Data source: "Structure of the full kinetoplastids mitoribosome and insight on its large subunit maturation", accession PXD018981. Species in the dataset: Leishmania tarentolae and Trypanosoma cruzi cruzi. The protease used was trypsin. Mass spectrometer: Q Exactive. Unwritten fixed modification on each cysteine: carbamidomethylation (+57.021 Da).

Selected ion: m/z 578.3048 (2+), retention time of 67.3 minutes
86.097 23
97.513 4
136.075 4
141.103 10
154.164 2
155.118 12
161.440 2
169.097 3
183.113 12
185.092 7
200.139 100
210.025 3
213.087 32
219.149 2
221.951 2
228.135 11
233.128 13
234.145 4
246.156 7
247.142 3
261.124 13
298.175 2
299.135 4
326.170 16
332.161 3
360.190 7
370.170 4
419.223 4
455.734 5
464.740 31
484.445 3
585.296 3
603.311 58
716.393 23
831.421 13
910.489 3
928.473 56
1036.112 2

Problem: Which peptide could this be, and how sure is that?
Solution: NIPDLPSNASK (confidence 0.99)

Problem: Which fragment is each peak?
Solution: 234.145 is y2; 419.223 is y4; 603.311 is y6; 716.393 is y7; 831.421 is y8; 928.473 is y9; 464.740 is y9²⁺; 228.135 is b2; 585.296 is y6-H2O; 455.734 is y9-H2O²⁺; 200.139 is a2; 185.092 is internal-PS; 213.087 is internal-PD; 298.175 is internal-LPS; 299.135 is internal-PSN; 326.170 is internal-IPD; 370.170 is internal-PSNA; 86.097 is imm(L/I)

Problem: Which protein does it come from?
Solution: LysM domain-containing protein (C4B63_188g53, A0A2V2UPC4, Trypanosoma cruzi), residues 696 to 706 (not unique: other genes encoding it, 2).

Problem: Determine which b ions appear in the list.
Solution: b2.

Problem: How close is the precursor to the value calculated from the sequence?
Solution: A theoretical m/z of 578.3039 puts the error at +1.6 ppm.

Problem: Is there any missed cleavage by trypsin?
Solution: None were missed.